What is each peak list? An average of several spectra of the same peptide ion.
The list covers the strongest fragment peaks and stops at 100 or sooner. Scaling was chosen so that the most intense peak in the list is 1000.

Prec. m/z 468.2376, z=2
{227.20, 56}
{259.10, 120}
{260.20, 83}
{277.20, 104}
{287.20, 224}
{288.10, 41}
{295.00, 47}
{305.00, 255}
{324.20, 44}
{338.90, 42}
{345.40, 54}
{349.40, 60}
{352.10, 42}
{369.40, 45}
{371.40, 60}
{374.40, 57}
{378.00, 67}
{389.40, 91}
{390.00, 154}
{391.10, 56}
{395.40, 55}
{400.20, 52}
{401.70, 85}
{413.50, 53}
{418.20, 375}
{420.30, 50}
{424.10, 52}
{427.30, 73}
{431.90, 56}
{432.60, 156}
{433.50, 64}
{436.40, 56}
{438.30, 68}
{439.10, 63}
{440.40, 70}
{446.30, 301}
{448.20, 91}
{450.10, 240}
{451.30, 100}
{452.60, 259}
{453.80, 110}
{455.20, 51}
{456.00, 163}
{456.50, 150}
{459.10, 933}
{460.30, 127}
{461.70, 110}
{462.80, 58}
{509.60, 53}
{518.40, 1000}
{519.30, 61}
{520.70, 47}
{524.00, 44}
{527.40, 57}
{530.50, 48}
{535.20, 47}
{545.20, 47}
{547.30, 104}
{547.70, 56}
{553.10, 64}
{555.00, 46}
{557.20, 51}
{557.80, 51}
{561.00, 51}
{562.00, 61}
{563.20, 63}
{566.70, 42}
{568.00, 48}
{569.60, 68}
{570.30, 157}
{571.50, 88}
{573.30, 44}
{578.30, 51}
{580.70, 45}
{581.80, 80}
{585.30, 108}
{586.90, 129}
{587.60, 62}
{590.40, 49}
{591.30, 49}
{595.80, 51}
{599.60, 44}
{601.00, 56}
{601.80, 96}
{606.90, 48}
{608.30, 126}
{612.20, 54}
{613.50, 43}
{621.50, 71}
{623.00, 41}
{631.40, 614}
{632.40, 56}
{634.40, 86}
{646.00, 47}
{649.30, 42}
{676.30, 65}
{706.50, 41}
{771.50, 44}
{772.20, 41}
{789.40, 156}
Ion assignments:
305.00	y3
418.20	y4
547.30	y5
518.40	b5
631.40	b6
789.40	b8
287.20	y3-H2O
459.10	precursor-H2O^2
519.30	b5 isotope
632.40	b6 isotope
Candidates: {"TSAEEIASK": 0.95}
Elemental formula: C38H66N10O17 | Matched intensity: 36% | From protein: Pheromone receptor transcription activator (map1, P78926) | Protein's organism: Schizosaccharomyces pombe

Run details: Derived from Schizosaccharomyces pombe. Acquired with CID fragmentation. Fragment masses are of low resolution, good to about 0.5 m/z.